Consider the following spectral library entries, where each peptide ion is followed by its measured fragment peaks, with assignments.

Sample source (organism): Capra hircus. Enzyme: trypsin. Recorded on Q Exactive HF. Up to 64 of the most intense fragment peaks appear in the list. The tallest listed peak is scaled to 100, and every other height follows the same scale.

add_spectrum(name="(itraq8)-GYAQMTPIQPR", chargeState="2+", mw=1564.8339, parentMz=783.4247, mzs=[101.071, 110.071, 112.087, 136.077, 139.087, 141.092, 145.101, 147.109, 157.096, 158.093, 159.103, 163.111, 169.097, 171.076, 175.119, 183.149, 201.182, 203.184, 205.191, 211.144, 219.192, 221.194, 227.103, 228.100, 255.145, 272.172, 305.206, 339.203, 362.232, 365.196, 366.179, 383.200, 420.239, 463.278, 497.299, 525.294, 562.346, 593.344, 596.333, 610.366, 613.356, 696.400, 711.419, 724.387, 842.458, 855.430, 928.477, 938.470, 952.519, 956.484, 970.508, 1024.497, 1041.558, 1051.549, 1204.616, 1217.607, 1244.617, 1261.635, 1345.662, 1401.737, 1417.734, 1419.739, 1423.752, 1425.773], intensities=[17, 6, 13, 9, 7, 10, 11, 22, 5, 7, 8, 7, 6, 6, 18, 13, 33, 34, 17, 11, 17, 14, 7, 5, 23, 37, 9, 25, 44, 6, 9, 5, 9, 6, 33, 27, 14, 10, 18, 35, 5, 7, 11, 29, 16, 12, 6, 7, 6, 10, 14, 6, 29, 5, 14, 16, 6, 100, 6, 6, 8, 21, 14, 6], ion=["immonium Q", "", "immonium R-NH3", "immonium Y", "", "", "", "", "", "y1-NH3", "", "", "", "", "y1", "PI-CO internal", "", "", "", "PI internal", "", "", "", "", "y2-NH3", "y2", "", "PIQ internal", "b1", "", "", "y3-NH3", "", "", "a2", "b2", "", "y5-NH3", "b3", "y5", "", "a4", "y6", "b4", "y7", "b5", "", "b6-H2O", "y8-H2O", "b6", "y8", "", "y9", "", "y10", "", "", "", "", "", "", "", "", ""])
Match confidence: 99%

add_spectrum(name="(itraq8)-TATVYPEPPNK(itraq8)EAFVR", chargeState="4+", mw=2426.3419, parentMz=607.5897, mzs=[104.053, 110.071, 130.065, 136.076, 139.087, 141.091, 143.108, 145.101, 147.109, 153.108, 157.097, 159.090, 159.107, 163.111, 175.119, 181.618, 191.105, 199.108, 201.183, 203.184, 205.190, 219.193, 221.194, 223.201, 227.103, 280.669, 305.208, 323.219, 376.244, 387.706, 388.251, 396.217, 405.274, 406.257, 422.250, 454.598, 464.262, 477.294, 492.293, 518.321, 534.315, 560.331, 578.341, 584.343, 605.357, 621.334, 632.867, 649.329, 659.399, 677.410, 681.393, 762.428, 775.406, 791.430, 800.444, 817.468, 833.465, 840.470, 862.448, 959.496, 960.514, 1057.581, 1264.735, 1361.772], intensities=[6, 22, 4, 100, 4, 7, 4, 8, 12, 5, 5, 12, 4, 4, 20, 18, 8, 20, 21, 16, 5, 14, 10, 4, 15, 5, 10, 6, 6, 4, 5, 4, 4, 9, 4, 16, 7, 18, 10, 4, 9, 36, 34, 5, 5, 8, 23, 20, 14, 25, 47, 8, 8, 9, 6, 11, 8, 6, 5, 9, 7, 10, 7, 6], ion=["", "", "", "immonium Y", "", "", "", "", "", "", "", "", "", "", "y1", "", "", "PE-CO internal", "", "", "", "", "", "", "PE internal", "", "", "", "", "", "", "", "", "b1", "y8+++", "y9+++", "", "b2", "y4", "y6-H2O++", "", "b3-H2O", "b3", "y7++", "", "y5", "y8++", "", "b4-H2O", "b4", "y9++", "", "", "", "", "", "", "b5", "", "", "", "", "y8", "y9"])
Match confidence: 99%